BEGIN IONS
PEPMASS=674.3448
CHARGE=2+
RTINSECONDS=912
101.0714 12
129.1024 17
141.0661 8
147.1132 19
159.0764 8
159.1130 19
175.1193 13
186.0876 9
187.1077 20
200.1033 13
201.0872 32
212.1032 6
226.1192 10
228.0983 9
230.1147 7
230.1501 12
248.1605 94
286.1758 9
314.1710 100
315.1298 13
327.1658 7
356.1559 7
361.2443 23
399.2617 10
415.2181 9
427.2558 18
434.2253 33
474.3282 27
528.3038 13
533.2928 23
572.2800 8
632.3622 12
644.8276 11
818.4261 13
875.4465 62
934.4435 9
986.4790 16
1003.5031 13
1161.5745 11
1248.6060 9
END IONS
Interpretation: VSGTQGGEVVGETK - 99%
Mods: none; Formula: C55H94N16O23; Share of listed intensity explained: 59%; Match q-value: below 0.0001; Source protein: Macroglobulin domain-containing protein (MXAN_0812, Q1DE48); Position in protein: 704-717; Order taken from the database: G3-T4, G7-E8, G11-E12
Matched peaks: 101.0714 -> immonium Q, 129.1024 -> y(1)-H2O, 141.0661 -> internal GT-H2O, 147.1132 -> y(1), 159.0764 -> internal GT, 159.1130 -> a(2), 186.0876 -> internal QG, 187.1077 -> b(2), 212.1032 -> internal TQ-H2O, 226.1192 -> b(3)-H2O, 230.1147 -> internal TQ, 230.1501 -> y(2)-H2O, 248.1605 -> y(2), 327.1658 -> b(4)-H2O, 434.2253 -> y(4), 533.2928 -> y(5), 572.2800 -> y(12)-H2O++, 632.3622 -> y(6), 818.4261 -> y(8), 875.4465 -> y(9), 986.4790 -> y(10)-NH3, 1003.5031 -> y(10), 1161.5745 -> y(12), 1248.6060 -> y(13)

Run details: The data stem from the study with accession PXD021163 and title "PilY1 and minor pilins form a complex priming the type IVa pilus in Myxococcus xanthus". This one is from Myxococcus xanthus DK 1622. Recorded for this sample: strain: DK1622 derivative. Cleavage enzyme: trypsin. Instrument: Q Exactive.